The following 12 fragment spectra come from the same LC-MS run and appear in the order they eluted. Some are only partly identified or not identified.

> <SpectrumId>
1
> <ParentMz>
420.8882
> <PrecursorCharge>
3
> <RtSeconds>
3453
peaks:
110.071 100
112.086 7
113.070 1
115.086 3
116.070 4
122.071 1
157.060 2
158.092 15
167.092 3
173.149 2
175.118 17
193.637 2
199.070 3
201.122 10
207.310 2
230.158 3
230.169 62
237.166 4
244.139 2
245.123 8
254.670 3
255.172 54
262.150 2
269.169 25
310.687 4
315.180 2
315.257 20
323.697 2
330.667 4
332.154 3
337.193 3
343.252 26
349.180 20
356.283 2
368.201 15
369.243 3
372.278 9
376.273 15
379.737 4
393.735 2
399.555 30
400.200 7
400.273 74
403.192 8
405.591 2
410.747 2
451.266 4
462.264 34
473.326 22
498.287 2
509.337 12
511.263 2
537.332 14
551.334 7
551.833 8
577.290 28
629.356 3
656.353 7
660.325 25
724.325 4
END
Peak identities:
y1 +R 175.118
y2 +S 262.150
y3 +S 349.180
y4 +L 462.264
y5 +D 577.290
y6 +M[Oxidation] 724.325
b1 +[TMT6plex]-L 343.252
b2 +G 400.273
b3 +H 537.332
b3^2+ 269.169
b5^2+ +M[Oxidation]D 400.200
y1-17 158.092
y2-18 244.139
y2-17 245.123
y3-17 332.154
y6-64 660.325
a1 315.257
a2 372.278
a3 509.337
precursor-64^3+ 399.555
LS internal 201.122
immonium H 110.071
immonium R-17 112.086
intact tag 230.169
Peptide: [TMT6plex]-LGHM[Oxidation]DLSSR
Chance of being right: 0.99
Backbone bonds with an ion: 8 of 8 | Precursor neutral mass: 1259.643 Da

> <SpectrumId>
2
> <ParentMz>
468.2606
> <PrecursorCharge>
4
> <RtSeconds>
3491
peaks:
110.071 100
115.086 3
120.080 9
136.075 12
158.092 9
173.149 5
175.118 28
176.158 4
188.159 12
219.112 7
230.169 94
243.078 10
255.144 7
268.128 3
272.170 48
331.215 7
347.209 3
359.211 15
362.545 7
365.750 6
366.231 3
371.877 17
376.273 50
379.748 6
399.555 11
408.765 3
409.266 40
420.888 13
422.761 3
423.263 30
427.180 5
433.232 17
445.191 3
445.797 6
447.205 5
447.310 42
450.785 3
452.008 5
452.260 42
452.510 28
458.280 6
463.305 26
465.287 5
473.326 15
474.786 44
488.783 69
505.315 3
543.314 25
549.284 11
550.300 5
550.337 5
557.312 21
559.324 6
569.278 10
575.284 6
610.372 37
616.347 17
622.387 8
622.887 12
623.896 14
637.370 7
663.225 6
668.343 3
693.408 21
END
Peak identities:
y1 +K[TMT6plex] 376.273
y2 +A 447.310
y3 +Y 610.372
b4^2+ 379.748
b5^2+ +S 423.263
b6^2+ +M 488.783
b7^2+ +H 557.312
b7^3+ 371.877
b8^3+ +M[Oxidation] 420.888
y4-64 693.408
precursor-64^4+ 452.260
immonium H 110.071
immonium Y 136.075
intact tag 230.169
precursor-64^4+ isotope 452.510
Peptide: [TMT6plex]-GK[TMT6plex]GGSMHM[Oxidation]YAK[TMT6plex]
Chance of being right: 0.95
Backbone bonds with an ion: 7 of 10 | Precursor neutral mass: 1869.013 Da

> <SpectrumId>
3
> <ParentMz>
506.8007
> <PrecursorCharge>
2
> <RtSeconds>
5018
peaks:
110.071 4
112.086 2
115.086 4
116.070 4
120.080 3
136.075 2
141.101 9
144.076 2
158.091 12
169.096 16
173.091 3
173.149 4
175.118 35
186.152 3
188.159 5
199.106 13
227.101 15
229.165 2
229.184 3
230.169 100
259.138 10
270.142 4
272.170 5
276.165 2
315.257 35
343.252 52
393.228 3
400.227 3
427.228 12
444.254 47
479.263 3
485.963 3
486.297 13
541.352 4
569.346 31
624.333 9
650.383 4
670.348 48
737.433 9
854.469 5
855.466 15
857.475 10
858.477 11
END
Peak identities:
y1 +R 175.118
y2 +T 276.165
y4 +PA 444.254
y6 +PE 670.348
b1 +[TMT6plex]-L 343.252
b3 +PE 569.346
b5 +PA 737.433
y1-17 158.091
y2-17 259.138
y4-17 427.228
a1 315.257
a3 541.352
PA-28 internal 141.101
PA internal 169.096
AT internal 173.091
PE-28 internal 199.106
PE internal 227.101
PAT internal 270.142
immonium R-17 112.086
intact tag 230.169
Peptide: [TMT6plex]-LPEPATR
Chance of being right: 0.80
Precursor neutral mass: 1011.587 Da

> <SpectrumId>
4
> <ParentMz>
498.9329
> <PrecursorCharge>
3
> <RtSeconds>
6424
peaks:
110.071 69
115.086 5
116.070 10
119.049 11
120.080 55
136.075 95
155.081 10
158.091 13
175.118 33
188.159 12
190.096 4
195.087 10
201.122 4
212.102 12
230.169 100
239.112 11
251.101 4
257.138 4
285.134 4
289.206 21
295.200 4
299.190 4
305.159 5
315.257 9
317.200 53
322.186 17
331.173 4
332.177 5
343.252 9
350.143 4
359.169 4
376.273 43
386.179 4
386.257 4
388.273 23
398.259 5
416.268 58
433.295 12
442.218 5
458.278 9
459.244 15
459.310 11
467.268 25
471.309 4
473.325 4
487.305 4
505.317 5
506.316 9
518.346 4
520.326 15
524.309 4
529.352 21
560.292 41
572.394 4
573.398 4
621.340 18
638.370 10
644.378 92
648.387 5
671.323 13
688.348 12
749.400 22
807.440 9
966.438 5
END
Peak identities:
y1 +R 175.118
y2 +F 322.186
y3 +H 459.244
y4 +T 560.292
y5 +Q 688.348
y7 +DY 966.438
b1 +[TMT6plex]-S 317.200
b2 +V 416.268
b3 +I 529.352
b4 +D 644.378
b5 +Y 807.440
y1-17 158.091
y2-17 305.159
y3-17 442.218
y5-17 671.323
b2-18 398.259
a1 289.206
a2 388.273
TH internal 239.112
HF-28 internal 257.138
HF internal 285.134
THF internal 386.179
immonium H 110.071
immonium F 120.080
immonium Y 136.075
intact tag 230.169
Peptide: [TMT6plex]-SVIDYQTHFR
Chance of being right: 0.99
Backbone bonds with an ion: 9 of 9 | Precursor neutral mass: 1493.777 Da

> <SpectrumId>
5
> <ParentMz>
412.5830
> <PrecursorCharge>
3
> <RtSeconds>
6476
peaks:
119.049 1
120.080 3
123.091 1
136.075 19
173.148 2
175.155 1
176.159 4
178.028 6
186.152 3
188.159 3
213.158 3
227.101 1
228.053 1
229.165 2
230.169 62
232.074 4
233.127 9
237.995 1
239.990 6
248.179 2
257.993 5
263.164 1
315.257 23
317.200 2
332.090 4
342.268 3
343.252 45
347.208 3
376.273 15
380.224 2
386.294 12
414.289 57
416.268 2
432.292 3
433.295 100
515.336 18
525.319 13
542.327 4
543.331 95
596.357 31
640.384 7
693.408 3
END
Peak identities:
y1 +K[TMT6plex] 376.273
y2 +G 433.295
y3 +Y 596.357
y4 +P 693.408
y4^2+ 347.208
b1 +[TMT6plex]-L 343.252
b2 +A 414.289
b3 +E 543.331
b4 +P 640.384
y2-17 416.268
b3-18 525.319
a1 315.257
a2 386.294
a3 515.336
EP internal 227.101
immonium Y 136.075
intact tag 230.169
Peptide: [TMT6plex]-LAEPYGK[TMT6plex]
Chance of being right: 0.99
Backbone bonds with an ion: 6 of 6 | Precursor neutral mass: 1234.727 Da

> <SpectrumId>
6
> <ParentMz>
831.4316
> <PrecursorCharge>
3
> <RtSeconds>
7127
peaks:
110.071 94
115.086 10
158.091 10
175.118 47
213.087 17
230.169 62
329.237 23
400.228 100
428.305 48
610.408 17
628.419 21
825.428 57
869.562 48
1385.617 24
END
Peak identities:
y1 +R 175.118
y3 +PQ 400.228
y13 1385.617
b1 +[TMT6plex]-V 329.237
b2 +V 428.305
b4 +LS 628.419
b6 +LQ 869.562
y1-17 158.091
b4-18 610.408
precursor-18^3+ 825.428
PD internal 213.087
immonium H 110.071
intact tag 230.169
Peptide: [TMT6plex]-VVLSLQHTPDATSNSTPDPQR
Chance of being right: 0.90
Backbone bonds with an ion: 7 of 20 | From protein: Nuclear pore complex protein Nup98-Nup96 (Nup98, P49793) | Protein positions: 1756-1776 | Protein's organism: Rattus norvegicus | Precursor neutral mass: 2491.273 Da

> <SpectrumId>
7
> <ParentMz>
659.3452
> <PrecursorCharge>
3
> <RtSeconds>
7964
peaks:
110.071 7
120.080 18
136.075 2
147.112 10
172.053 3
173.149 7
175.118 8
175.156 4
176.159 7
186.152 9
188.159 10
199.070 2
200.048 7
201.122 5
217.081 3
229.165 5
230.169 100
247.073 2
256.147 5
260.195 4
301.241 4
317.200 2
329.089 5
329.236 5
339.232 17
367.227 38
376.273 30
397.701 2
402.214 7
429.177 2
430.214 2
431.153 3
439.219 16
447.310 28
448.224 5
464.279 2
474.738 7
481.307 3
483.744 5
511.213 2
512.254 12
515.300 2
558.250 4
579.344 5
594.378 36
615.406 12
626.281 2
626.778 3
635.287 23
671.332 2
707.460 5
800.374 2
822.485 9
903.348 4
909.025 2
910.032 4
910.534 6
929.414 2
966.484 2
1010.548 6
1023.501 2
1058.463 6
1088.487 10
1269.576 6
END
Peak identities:
y1 +K[TMT6plex] 376.273
y2 +A 447.310
y3 +F 594.378
y4 +I 707.460
y5 +D 822.485
y7 +GM 1010.548
b1 +[TMT6plex]-H 367.227
b2 +P 464.279
b5^2+ +ESN 397.701
b6^2+ +T 448.224
b7 +A 966.484
b7^2+ 483.744
b8 +G 1023.501
b8^2+ 512.254
b10 +MD 1269.576
b10^2+ 635.287
b6-18^2+ 439.219
b7-18^2+ 474.738
b10-18^2+ 626.281
b10-17^2+ 626.778
a1 339.232
ES-18 internal 199.070
ES internal 217.081
MD internal 247.073
immonium H 110.071
immonium F 120.080
intact tag 230.169
Peptide: [TMT6plex]-HPESNTAGMDIFAK[TMT6plex]
Chance of being right: 0.99
Backbone bonds with an ion: 11 of 13 | Precursor neutral mass: 1975.014 Da

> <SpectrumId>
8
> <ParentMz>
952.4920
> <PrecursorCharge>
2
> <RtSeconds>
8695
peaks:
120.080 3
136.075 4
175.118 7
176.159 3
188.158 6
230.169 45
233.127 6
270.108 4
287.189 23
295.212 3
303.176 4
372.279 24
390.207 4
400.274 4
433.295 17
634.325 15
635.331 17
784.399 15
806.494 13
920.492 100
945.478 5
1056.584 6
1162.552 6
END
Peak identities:
y2 +GK[TMT6plex] 433.295
y5 +PYI 806.494
y7 +SY 1056.584
b1 +[TMT6plex]-G 287.189
b2 +I 400.274
b6-64 784.399
a2 372.279
precursor-64^2+ 920.492
immonium Y 136.075
intact tag 230.169
Peptide: [TMT6plex]-GIM[Oxidation]GEDSYPYIGK[TMT6plex]
Chance of being right: 0.90
Backbone bonds with an ion: 5 of 12 | From protein: Pro-cathepsin H (Ctsh, P00786) | Protein positions: 196-208 | Protein's organism: Rattus norvegicus | Precursor neutral mass: 1902.969 Da

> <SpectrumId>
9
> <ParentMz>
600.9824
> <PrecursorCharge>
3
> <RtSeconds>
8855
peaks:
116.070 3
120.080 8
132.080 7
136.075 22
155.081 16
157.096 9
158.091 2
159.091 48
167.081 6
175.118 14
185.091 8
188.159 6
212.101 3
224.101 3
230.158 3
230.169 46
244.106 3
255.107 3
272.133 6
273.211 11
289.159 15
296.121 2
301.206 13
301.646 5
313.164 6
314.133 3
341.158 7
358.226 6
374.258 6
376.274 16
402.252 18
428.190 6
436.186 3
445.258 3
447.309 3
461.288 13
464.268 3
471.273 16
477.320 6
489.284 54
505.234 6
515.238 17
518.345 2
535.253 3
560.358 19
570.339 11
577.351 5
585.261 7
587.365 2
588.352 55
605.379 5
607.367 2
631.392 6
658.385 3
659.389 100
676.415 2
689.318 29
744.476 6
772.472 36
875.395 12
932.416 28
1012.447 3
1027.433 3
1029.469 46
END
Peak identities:
y1 +R 175.118
y2 +N 289.159
y4 +SE 505.234
y5^2+ +P 301.646
y6 +S 689.318
y7 +W 875.395
y8 +G 932.416
y9 +P 1029.469
y9^2+ 515.238
b1 +[TMT6plex]-A 301.206
b2 +T 402.252
b3 +S 489.284
b4 +V 588.352
b5 +A 659.389
b6 +L 772.472
y1-17 158.091
y2-17 272.133
y5-17 585.261
y9-17 1012.447
b3-18 471.273
b4-18 570.339
a1 273.211
a2 374.258
a3 461.288
a4 560.358
a5 631.392
a6 744.476
PG internal 155.081
SP-28 internal 157.096
SP-18 internal 167.081
SP internal 185.091
GW internal 244.106
PSE-18 internal 296.121
PSE internal 314.133
PGW internal 341.158
PGWS internal 428.190
immonium W 159.091
intact tag 230.169
Peptide: [TMT6plex]-ATSVALPGWSPSENR
Chance of being right: 0.99
Backbone bonds with an ion: 13 of 14 | From protein: Serine/threonine-protein kinase N2 (Pkn2, O08874) | Protein positions: 352-366 | Protein's organism: Rattus norvegicus | Precursor neutral mass: 1799.925 Da

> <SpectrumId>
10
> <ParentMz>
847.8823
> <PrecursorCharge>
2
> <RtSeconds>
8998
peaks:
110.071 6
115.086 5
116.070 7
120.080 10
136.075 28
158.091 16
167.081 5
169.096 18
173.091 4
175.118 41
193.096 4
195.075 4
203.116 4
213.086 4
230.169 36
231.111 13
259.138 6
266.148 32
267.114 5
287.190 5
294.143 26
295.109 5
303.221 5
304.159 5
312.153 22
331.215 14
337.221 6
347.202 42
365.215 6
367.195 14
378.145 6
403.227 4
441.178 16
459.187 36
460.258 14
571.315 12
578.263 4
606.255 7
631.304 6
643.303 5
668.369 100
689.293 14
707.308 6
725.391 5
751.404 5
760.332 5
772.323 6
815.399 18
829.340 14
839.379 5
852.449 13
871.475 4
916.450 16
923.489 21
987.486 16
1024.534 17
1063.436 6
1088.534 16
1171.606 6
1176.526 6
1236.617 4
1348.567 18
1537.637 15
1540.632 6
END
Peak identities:
y1 +R 175.118
y3 +AT 347.202
b1 +[TMT6plex]-T 331.215
b2 +E 460.258
b4 +C[Methylthio]Y 772.323
b5 +G 829.340
b7 +YA 1063.436
b8 +L 1176.526
b10 +GD 1348.567
y1-17 158.091
y2-17 259.138
a1 303.221
precursor-17^2+ 839.379
immonium Y 136.075
intact tag 230.169
Peptide: [TMT6plex]-TEC[Methylthio]YGYALGDATR
Chance of being right: 0.99
Backbone bonds with an ion: 8 of 12 | Precursor neutral mass: 1693.750 Da

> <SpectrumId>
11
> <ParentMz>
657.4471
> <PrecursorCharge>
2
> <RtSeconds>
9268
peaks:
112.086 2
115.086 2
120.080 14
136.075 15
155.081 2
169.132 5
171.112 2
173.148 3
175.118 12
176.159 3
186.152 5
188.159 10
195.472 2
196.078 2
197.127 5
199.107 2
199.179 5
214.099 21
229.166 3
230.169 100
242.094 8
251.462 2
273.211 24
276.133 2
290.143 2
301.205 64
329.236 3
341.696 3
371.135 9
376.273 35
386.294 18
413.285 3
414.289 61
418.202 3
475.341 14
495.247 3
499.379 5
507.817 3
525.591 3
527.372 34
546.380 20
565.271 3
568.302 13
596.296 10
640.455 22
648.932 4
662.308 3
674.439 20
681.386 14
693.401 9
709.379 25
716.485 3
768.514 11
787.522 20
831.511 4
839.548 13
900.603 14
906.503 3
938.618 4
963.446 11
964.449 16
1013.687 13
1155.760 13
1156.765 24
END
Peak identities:
y1 +K[TMT6plex] 376.273
y2 +V 475.341
y3 +A 546.380
y4 +Q 674.439
y5 +I 787.522
y6 +L 900.603
y7 +L 1013.687
b1 +[TMT6plex]-A 301.205
b2 +L 414.289
b3 +L 527.372
b4 +I 640.455
b5 +Q 768.514
b6 +A 839.548
b7 +V 938.618
a1 273.211
a2 386.294
a3 499.379
precursor-17^2+ 648.932
AV internal 171.112
intact tag 230.169
Peptide: [TMT6plex]-ALLIQAVK[TMT6plex]
Chance of being right: 0.99
Backbone bonds with an ion: 7 of 7 | Precursor neutral mass: 1312.880 Da

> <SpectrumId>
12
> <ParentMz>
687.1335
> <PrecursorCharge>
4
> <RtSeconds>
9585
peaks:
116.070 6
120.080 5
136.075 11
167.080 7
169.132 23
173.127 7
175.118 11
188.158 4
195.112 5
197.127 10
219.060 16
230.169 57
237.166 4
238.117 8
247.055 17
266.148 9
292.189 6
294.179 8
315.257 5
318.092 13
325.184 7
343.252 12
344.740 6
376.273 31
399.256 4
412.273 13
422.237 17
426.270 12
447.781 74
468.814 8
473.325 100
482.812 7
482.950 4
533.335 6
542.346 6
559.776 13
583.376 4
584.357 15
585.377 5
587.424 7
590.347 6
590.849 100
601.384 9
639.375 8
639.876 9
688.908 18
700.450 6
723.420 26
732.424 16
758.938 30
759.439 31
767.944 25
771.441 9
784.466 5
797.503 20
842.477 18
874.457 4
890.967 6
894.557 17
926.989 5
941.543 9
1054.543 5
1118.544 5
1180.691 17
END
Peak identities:
y1 +K[TMT6plex] 376.273
y2 +P 473.325
y2^2+ 237.166
y3 +Q 601.384
y4 +V 700.450
y5 +P 797.503
y5^2+ 399.256
y6 +P 894.557
y6^2+ 447.781
b1 +[TMT6plex]-K[TMT6plex] 587.424
b2^2+ +T 344.740
b3^2+ +Y 426.270
b4^2+ +I 482.812
b5^2+ +T 533.335
b6 +D 1180.691
b6^2+ 590.849
b7^2+ +P 639.375
b8^2+ +V 688.908
b9^2+ +S 732.424
b10^2+ +A 767.944
b12^2+ +PC[Methylthio] 890.967
y3-18 583.376
y3-17 584.357
b9-18^2+ 723.420
b10-18^2+ 758.938
PV-28 internal 169.132
PP internal 195.112
PV internal 197.127
PC[Methylthio]-28 internal 219.060
PC[Methylthio] internal 247.055
APP internal 266.148
PPV internal 294.179
APC[Methylthio] internal 318.092
PVQ internal 325.184
PPVQ internal 422.237
immonium Y 136.075
intact tag 230.169
b7^2+ isotope 639.876
b10-18^2+ isotope 759.439
Peptide: [TMT6plex]-K[TMT6plex]TYITDPVSAPC[Methylthio]APPVQPK[TMT6plex]
Chance of being right: 0.99
Backbone bonds with an ion: 17 of 18 | From protein: Lipoma-preferred partner homolog (Lpp, Q5XI07) | Protein positions: 350-368 | Protein's organism: Rattus norvegicus | Precursor neutral mass: 2744.505 Da

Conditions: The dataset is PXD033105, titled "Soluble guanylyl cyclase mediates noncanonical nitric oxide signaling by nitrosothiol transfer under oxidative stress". Species in the dataset: Mus musculus and Rattus norvegicus. Digested with trypsin. For these measurements the instrument was Q Exactive HF.